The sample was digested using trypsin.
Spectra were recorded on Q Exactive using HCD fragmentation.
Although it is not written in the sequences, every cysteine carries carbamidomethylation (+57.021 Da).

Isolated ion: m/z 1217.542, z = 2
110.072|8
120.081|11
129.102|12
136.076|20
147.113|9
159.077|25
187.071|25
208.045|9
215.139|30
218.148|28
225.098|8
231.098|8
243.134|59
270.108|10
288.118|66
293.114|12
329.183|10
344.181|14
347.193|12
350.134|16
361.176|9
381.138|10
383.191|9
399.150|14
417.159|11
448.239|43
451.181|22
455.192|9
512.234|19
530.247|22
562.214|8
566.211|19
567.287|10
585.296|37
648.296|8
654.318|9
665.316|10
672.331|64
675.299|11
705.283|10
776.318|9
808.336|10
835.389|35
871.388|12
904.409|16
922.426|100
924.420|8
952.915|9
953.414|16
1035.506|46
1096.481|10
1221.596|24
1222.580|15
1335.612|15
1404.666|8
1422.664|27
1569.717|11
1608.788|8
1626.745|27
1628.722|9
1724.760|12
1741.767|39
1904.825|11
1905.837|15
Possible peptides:
* LETGEYN(deam)GFSNWISYSHTEAK - 0.50
* LETGEYN(deam)GFSNWLSYSHTEAK - 0.50
Fragment ions, taking the likeliest candidate: 147.113: y1 | 218.148: y2 | 347.193: y3 | 448.239: y4 | 585.296: y5 | 672.331: y6 | 835.389: y7 | 922.426: y8 | 1035.506: y9 | 1221.596: y10 | 1335.612: y11 | 1422.664: y12 | 1569.717: y13 | 1626.745: y14 | 1741.767: y15 | 871.388: y15++ | 1904.825: y16 | 952.915: y16++ | 1096.481: y19++ | 243.134: b2 | 344.181: b3 | 530.247: b5 | 808.336: b7 | 129.102: y1-H2O | 329.183: y3-H2O | 567.287: y5-H2O | 654.318: y6-H2O | 904.409: y8-H2O | 1404.666: y12-H2O | 1724.760: y15-NH3 | 383.191: b4-H2O | 512.234: b5-H2O | 675.299: b6-H2O | 215.139: a2 | 159.077: int TG | 187.071: int GE | 225.098: int SH | 231.098: int ET | 270.108: int ETG-H2O | 288.118: int ETG | 293.114: int EY | 350.134: int GEY | 417.159: int ETGE | 451.181: int TGEY | 110.072: imm. H | 120.081: imm. F | 136.076: imm. Y | 953.414: y16++ isotope | 1905.837: y16 isotope